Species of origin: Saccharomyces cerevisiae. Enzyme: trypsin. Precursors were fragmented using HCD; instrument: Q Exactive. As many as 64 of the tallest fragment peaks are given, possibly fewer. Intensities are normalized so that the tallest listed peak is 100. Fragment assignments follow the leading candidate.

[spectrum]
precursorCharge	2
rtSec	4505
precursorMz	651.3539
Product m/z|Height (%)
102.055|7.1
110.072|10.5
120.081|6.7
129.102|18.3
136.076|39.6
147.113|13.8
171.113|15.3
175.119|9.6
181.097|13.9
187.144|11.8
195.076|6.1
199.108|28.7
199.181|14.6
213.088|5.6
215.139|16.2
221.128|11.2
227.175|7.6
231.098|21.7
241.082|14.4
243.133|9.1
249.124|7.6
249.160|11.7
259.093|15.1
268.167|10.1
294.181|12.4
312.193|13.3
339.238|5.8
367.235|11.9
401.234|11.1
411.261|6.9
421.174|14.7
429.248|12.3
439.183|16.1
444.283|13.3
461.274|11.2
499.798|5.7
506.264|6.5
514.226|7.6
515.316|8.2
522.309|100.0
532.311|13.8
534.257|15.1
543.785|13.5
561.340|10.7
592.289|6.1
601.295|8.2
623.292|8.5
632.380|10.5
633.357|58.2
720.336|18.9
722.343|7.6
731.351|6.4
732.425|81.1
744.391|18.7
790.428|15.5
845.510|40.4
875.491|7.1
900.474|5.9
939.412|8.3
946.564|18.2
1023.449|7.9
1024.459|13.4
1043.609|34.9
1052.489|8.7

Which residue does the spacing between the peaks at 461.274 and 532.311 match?
Delta = 71.037; match: alanine (A) (residue mass 71.037).

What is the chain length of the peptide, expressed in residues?
12 residues in total.

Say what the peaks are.
y10++ = 522.309, y7+ = 732.425, y6+ = 633.357, y8+ = 845.510, y10+ = 1043.609, int PT = 199.108, a2+ = 231.098, y1-H2O+ = 129.102, y9+ = 946.564, int TI = 215.139, b4-H2O+ = 439.183, int PT-CO = 171.113, b2+ = 259.093, b2-H2O+ = 241.082, int PT-H2O = 181.097, y1+ = 147.113, y5+ = 532.311, int PTI = 312.193, int PTI-H2O = 294.181, int TI-CO = 187.144, y4+ = 461.274, a1+ = 102.055, int PTIV = 411.261

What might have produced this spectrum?
EEPTIVTASNLK (secure)

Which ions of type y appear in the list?
y1, y4, y5, y6, y7, y8, y9 and y10.